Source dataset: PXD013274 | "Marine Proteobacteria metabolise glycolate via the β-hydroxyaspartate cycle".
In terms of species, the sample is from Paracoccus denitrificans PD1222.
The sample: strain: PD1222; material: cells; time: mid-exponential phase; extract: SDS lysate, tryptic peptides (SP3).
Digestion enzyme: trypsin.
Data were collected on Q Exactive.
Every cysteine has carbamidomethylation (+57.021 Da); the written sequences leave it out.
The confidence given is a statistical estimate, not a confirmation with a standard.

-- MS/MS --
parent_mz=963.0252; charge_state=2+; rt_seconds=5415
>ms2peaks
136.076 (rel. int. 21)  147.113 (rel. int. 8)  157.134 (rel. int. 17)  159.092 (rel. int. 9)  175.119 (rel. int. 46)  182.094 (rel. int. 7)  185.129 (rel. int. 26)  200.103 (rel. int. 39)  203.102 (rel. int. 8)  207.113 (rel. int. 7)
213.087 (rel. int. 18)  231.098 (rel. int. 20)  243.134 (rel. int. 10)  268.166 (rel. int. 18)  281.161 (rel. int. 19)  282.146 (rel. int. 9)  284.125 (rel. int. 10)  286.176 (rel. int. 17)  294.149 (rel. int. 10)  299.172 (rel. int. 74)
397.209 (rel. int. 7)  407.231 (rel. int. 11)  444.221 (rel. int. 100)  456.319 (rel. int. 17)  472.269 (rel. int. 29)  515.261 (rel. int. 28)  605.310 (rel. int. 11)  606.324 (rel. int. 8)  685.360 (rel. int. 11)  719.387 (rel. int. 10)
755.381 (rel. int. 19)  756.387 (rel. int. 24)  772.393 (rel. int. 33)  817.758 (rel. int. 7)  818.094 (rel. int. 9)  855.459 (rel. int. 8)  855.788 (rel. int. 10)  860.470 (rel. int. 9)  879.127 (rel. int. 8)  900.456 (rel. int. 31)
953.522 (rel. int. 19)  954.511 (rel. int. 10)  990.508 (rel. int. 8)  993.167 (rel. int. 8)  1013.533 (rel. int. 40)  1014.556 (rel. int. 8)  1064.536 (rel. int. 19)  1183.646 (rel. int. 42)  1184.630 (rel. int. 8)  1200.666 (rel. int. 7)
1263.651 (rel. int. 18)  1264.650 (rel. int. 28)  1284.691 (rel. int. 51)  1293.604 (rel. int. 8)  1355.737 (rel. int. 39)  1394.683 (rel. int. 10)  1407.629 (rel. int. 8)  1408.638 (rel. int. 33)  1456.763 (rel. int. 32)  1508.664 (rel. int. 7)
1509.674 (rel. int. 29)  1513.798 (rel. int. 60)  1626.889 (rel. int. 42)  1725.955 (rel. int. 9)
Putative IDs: {"QAVLGTATGLLQSGLAPGDR": "almost certain, 99%"}
Chemical formula: C82H141N25O28
Calculated monoisotopic mass: 1924.0378 Da
Share of listed intensity explained: 58%
Cleavages seen: 14 of 19
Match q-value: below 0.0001
Protein match: AMP-dependent synthetase and ligase (Pden_0953, A1B0M0)
Residues: 38-57
Protein's organism: Paracoccus denitrificans
Precursor neutral mass: 1924.036 Da
Interpreted peaks: 157.134: internal LA-CO; 175.119: y1; 182.094: b2-H2O; 185.129: internal LA; 200.103: b2; 281.161: b3-H2O; 282.146: b3-NH3; 299.172: b3; 444.221: y4; 515.261: y5; 685.360: y7; 772.393: y8; 900.456: y9; 954.511: prec-NH3++; 1013.533: y10; 1183.646: y12; 1284.691: y13; 1355.737: y14; 1456.763: y15; 1513.798: y16; 1626.889: y17; 1725.955: y18